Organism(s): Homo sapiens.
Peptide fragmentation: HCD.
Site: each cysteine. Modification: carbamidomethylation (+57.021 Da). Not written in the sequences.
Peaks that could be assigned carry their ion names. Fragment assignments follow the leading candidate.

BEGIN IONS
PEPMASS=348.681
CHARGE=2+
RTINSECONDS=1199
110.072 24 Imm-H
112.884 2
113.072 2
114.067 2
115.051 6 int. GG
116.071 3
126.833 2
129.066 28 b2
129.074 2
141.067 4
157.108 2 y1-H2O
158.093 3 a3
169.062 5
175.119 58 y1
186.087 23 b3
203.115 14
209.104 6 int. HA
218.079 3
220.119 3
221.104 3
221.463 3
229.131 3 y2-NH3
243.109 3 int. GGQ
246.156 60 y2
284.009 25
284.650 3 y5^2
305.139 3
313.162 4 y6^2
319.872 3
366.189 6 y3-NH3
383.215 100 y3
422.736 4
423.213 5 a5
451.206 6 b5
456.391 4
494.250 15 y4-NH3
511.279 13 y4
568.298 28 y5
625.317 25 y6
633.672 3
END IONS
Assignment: AGGQHAR 0.99
Modifications: none | Theoretical neutral mass: 695.3463 Da | Bonds covered: 6 of 6 | Protein: Adhesion G-protein coupled receptor G5 (ADGRG5, Q8IZF4) | Protein positions: 100-106 | Observed mass: 695.347 Da | Order taken from the database: none